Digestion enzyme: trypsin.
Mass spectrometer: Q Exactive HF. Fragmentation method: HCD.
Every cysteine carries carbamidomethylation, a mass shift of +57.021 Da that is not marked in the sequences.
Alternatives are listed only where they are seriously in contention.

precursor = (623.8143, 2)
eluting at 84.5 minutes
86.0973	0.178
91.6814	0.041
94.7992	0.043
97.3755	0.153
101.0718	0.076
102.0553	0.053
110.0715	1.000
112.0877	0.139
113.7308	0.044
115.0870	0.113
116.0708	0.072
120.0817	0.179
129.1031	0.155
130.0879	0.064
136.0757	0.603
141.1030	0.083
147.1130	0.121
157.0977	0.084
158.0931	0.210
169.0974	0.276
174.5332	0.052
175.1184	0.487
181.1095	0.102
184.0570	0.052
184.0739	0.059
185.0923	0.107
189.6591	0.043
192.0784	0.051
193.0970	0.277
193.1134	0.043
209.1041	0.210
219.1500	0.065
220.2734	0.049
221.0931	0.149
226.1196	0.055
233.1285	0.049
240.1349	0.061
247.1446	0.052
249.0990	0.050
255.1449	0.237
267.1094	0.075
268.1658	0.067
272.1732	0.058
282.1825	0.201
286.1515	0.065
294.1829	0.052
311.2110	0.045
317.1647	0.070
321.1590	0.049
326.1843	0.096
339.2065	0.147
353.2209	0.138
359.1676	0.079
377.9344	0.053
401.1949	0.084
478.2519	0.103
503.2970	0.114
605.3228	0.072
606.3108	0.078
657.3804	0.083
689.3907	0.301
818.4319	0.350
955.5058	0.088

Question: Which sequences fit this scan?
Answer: GYAHESVSLGAR
Chance of being right: 99%

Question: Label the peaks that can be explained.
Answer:
* 86.0973 = Imm-L/I
* 102.0553 = Imm-E
* 110.0715 = Imm-H
* 112.0877 = Imm-R-NH3
* 136.0757 = Imm-Y
* 158.0931 = y1-NH3
* 175.1184 = y1
* 181.1095 = internal-AH-CO
* 193.0970 = a2
* 209.1041 = internal-AH
* 221.0931 = b2
* 249.0990 = internal-HE-H2O
* 267.1094 = internal-HE
* 286.1515 = y3-NH3
* 478.2519 = y9²⁺
* 503.2970 = y5
* 689.3907 = y7
* 818.4319 = y8
* 955.5058 = y9

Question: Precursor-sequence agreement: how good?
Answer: The calculated m/z equals 623.8124; accordingly, the error equals +3.1 ppm.

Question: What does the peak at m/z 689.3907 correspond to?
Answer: m/z 689.3907 is labelled y7, which refers to the last 7 residues (SVSLGAR), charge 1+.

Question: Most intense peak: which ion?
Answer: m/z 110.0715 is Imm-H: the immonium ion of histidine.

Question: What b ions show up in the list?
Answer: b2.